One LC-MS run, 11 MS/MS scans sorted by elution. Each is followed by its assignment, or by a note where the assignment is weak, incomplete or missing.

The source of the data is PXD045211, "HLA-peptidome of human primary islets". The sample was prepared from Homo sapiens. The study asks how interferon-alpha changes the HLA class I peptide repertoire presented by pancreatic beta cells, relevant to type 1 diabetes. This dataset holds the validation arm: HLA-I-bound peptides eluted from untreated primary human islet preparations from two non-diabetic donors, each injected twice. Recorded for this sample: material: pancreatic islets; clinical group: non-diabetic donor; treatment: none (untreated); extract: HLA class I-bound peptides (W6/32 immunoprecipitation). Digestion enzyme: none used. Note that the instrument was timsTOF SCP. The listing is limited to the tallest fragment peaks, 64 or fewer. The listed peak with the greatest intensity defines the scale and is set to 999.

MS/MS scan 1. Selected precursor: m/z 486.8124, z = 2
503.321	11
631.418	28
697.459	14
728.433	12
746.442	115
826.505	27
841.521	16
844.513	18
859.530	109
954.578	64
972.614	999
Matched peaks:
mz,ion
503.321,y4
631.418,y5
697.459,b6
728.433,y6-H2O
746.442,y6
826.505,b7
841.521,y7-H2O
859.530,y7
972.614,prec
Proposed peptides:
* ILDKKVEK (prob. 99%)
Backbone bonds with an ion: 6 of 7

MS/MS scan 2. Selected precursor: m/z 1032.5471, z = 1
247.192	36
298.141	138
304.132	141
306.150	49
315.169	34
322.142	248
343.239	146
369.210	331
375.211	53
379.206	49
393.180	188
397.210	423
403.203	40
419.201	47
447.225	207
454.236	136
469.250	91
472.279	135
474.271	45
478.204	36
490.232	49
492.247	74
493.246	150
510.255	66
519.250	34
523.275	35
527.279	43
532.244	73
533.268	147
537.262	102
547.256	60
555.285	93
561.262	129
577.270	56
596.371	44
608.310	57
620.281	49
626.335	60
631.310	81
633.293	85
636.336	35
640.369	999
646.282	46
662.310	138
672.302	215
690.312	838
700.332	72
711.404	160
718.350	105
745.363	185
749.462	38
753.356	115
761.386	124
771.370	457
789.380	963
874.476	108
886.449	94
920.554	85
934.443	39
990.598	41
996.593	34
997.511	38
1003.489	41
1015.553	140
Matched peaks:
mz,ion
298.141,int. PAE
322.142,b3
343.239,y3
393.180,b4
397.210,int. PAEV
403.203,int. YAPA
472.279,y4
490.232,b5
533.268,a6
561.262,b6
640.369,y6
662.310,a7
672.302,b7-H2O
690.312,b7
711.404,y7
761.386,a8
771.370,b8-H2O
789.380,b8
874.476,y8
886.449,b9
Proposed peptides:
* GTYAPAEVPK (prob. 99%)
Backbone bonds with an ion: 8 of 9

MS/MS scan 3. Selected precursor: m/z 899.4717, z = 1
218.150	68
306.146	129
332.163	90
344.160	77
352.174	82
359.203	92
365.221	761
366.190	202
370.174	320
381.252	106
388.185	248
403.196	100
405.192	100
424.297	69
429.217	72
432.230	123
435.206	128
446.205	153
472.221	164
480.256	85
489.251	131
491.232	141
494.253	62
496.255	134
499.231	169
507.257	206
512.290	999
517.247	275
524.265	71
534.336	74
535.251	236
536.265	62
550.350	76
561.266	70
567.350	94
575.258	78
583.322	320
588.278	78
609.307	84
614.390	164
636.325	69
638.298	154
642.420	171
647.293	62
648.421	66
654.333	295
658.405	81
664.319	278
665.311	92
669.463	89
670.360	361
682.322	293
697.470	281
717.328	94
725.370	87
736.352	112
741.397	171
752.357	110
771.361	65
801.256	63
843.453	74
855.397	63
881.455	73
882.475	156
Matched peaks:
mz,ion
218.150,y2
306.146,int. SAF
365.221,y3
370.174,b5-H2O
388.185,b5
507.257,a6
512.290,y4
517.247,b6-H2O
535.251,b6
583.322,y5
654.333,a7
664.319,b7-H2O
665.311,b7-H2O isotope
670.360,y6
682.322,b7
741.397,y7
881.455,prec-H2O
Proposed peptides:
* GTASAFFAK (prob. 99%)
Backbone bonds with an ion: 6 of 8; Protein: Prospero homeobox protein 1 (PROX1, Q92786)

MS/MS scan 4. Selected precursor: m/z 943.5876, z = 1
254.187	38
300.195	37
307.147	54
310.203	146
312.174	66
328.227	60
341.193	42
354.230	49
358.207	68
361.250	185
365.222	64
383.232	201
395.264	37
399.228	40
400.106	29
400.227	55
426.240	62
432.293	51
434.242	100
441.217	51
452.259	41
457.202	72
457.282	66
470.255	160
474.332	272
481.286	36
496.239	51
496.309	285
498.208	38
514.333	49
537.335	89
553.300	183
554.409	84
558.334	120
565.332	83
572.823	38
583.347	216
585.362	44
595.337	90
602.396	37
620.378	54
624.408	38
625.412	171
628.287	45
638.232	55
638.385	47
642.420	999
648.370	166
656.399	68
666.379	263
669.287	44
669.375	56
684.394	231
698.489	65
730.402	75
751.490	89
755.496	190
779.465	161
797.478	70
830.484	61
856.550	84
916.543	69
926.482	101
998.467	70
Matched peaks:
mz,ion
328.227,int. ITL
361.250,y3
383.232,int. TLPA
395.264,int. LPAI
399.228,b4
452.259,b5-H2O
470.255,b5
474.332,y4
496.309,int. PAITL
565.332,b6-H2O
583.347,b6
624.408,y6-H2O
642.420,y6
656.399,a7
666.379,b7-H2O
684.394,b7
755.496,y7
779.465,b8-H2O
797.478,b8
856.550,y8
Proposed peptides:
* STLPAITLK (prob. 99%)
Backbone bonds with an ion: 8 of 8; Protein: Cathepsin D (CTSD, P07339)

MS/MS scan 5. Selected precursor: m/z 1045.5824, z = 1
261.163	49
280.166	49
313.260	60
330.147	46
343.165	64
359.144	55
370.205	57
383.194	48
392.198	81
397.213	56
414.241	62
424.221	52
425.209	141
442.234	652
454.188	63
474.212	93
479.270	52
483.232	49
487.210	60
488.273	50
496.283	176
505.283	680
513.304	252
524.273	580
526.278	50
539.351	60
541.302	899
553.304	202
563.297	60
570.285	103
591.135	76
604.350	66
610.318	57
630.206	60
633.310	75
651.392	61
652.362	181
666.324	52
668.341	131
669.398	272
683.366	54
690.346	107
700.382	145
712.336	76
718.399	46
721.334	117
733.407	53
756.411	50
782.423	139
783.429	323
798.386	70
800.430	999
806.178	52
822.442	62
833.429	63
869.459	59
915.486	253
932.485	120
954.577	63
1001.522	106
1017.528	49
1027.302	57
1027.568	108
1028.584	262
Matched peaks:
mz,ion
343.165,int. LDN
414.241,a4
424.221,b4-H2O
425.209,b4-NH3
442.234,b4
505.283,y4
513.304,a5
524.273,b5-NH3
541.302,b5
604.350,y5
651.392,b6-H2O
652.362,b6-NH3
669.398,b6
718.399,y6
782.423,b7-H2O
800.430,b7
833.429,y7
1027.568,prec-H2O
Proposed peptides:
* VLDNVKMNL (prob. 99%)
Backbone bonds with an ion: 6 of 8; Protein: HEAT repeat-containing protein 3 (HEATR3, Q7Z4Q2)

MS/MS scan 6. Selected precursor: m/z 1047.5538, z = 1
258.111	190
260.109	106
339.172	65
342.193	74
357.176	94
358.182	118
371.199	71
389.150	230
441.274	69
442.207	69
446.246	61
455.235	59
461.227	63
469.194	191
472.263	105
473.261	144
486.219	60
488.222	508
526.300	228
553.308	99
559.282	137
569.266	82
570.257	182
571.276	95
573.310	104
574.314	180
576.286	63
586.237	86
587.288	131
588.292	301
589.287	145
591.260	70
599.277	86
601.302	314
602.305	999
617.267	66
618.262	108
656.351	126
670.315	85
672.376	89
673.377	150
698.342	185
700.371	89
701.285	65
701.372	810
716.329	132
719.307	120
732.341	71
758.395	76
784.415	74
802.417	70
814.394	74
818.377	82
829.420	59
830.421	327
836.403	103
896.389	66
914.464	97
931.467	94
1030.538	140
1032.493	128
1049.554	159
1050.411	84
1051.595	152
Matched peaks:
mz,ion
455.235,b4-NH3
472.263,b4
573.310,a5
576.286,y5
601.302,b5
672.376,a6
700.371,b6
818.377,y7-NH3
829.420,b7
1030.538,prec-NH3
Proposed peptides:
* IVMQEVETV (prob. 90%)
Backbone bonds with an ion: 4 of 8; Protein: Cytoplasmic dynein 1 heavy chain 1 (DYNC1H1, Q14204)

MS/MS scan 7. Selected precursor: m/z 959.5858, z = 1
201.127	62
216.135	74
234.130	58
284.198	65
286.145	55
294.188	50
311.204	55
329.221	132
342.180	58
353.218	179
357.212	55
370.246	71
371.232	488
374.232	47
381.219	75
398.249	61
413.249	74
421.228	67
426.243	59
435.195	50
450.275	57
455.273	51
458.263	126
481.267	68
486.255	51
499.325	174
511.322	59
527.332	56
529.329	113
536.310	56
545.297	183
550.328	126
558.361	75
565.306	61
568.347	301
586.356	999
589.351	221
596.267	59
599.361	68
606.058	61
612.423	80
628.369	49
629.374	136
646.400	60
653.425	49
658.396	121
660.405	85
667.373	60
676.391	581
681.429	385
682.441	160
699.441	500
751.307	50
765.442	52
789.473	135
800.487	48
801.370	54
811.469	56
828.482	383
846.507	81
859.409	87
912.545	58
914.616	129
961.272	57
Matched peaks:
mz,ion
201.127,int. LS
216.135,int. SK
284.198,b3
311.204,int. LSK-H2O
329.221,int. LSK
353.218,b4-H2O
371.232,b4
374.232,y3
458.263,int. KSLE
499.325,b5
558.361,a6
568.347,b6-H2O
586.356,b6
589.351,y5
676.391,y6
681.429,b7-H2O
682.441,b7-H2O isotope
699.441,b7
789.473,y7
800.487,a8
811.469,b8-NH3
828.482,b8
Proposed peptides:
* GLLSKSLEL (prob. 99%)
Backbone bonds with an ion: 7 of 8; Protein: Guanine nucleotide exchange factor DBS (MCF2L, O15068)

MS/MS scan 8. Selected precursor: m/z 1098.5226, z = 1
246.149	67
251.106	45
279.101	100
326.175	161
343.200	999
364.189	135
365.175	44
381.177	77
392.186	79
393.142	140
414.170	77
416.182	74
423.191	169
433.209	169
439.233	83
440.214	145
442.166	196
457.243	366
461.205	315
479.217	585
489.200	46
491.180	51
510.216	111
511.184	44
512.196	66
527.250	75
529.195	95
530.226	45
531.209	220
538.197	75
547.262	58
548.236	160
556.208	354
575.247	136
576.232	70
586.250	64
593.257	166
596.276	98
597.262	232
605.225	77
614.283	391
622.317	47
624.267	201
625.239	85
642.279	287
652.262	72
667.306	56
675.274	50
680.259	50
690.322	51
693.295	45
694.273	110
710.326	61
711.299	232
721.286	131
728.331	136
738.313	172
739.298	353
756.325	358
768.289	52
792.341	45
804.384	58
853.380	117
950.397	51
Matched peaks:
mz,ion
246.149,y2
251.106,int. YD-CO
279.101,int. YD
343.200,y3
364.189,b3
392.186,int. LYD
393.142,int. DYN
439.233,y4-H2O
440.214,y4-NH3
442.166,int. YDY
457.243,y4
461.205,b4-H2O
479.217,b4
556.208,int. YDYN
614.283,a5
624.267,b5-H2O
642.279,b5
728.331,a6
738.313,b6-H2O
739.298,b6-NH3
756.325,b6
853.380,b7
950.397,b8-NH3
Proposed peptides:
* SLYDYNPNL (prob. 99%)
Backbone bonds with an ion: 5 of 8

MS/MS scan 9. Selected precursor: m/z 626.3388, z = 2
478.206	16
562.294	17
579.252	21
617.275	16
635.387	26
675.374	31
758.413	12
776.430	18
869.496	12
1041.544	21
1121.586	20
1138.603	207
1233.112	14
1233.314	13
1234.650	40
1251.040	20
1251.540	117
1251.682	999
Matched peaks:
mz,ion
635.387,y5
869.496,y7
1041.544,y9
1121.586,y10-NH3
1138.603,y10
1251.682,prec
Proposed peptides:
* LPGDSFYIRAL (prob. 90%)
Backbone bonds with an ion: 4 of 10; Protein: Disks large homolog 5 (DLG5, Q8TDM6)

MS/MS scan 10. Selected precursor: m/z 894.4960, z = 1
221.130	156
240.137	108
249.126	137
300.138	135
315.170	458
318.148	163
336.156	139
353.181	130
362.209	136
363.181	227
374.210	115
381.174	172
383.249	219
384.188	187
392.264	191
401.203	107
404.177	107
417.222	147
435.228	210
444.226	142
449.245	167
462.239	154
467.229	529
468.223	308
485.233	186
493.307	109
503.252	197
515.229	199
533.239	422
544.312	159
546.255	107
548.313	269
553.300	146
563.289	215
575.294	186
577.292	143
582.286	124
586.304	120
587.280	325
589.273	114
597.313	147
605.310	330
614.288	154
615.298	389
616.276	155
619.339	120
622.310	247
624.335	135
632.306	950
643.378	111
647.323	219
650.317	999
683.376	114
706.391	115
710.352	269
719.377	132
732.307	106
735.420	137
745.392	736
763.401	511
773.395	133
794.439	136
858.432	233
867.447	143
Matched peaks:
mz,ion
315.170,b3
318.148,int. STF-H2O
336.156,int. STF
362.209,int. TFL
384.188,b4-H2O
392.264,y3
435.228,int. VSTF
449.245,int. STFL
485.233,b5-H2O
493.307,y4
503.252,b5
632.306,b6-H2O
650.317,b6
735.420,a7
745.392,b7-H2O
763.401,b7
Proposed peptides:
* SQVSTFLI (prob. 70%)
* MWKGFIL (prob. 30%)

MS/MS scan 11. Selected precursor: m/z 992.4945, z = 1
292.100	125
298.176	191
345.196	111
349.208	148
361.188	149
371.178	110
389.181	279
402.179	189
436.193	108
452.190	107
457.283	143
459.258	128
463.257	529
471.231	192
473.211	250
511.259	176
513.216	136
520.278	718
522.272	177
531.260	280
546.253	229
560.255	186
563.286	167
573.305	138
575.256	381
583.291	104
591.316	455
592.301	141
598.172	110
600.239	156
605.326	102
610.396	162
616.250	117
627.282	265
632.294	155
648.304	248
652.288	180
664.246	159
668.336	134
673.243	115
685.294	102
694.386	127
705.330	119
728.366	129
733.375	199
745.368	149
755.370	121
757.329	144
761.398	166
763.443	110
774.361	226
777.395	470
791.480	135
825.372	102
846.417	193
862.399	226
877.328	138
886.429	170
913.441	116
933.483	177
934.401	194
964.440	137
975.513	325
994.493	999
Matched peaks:
mz,ion
389.181,int. GPFS
402.179,b3
463.257,y4
473.211,b4
513.216,b5-NH3
520.278,y5
573.305,y6-H2O
591.316,y6
757.329,b7-NH3
774.361,b7
777.395,y7
Proposed peptides:
* SQWAGPFSI (prob. 99%)
Backbone bonds with an ion: 5 of 8; Protein: Protein furry homolog (FRY, Q5TBA9)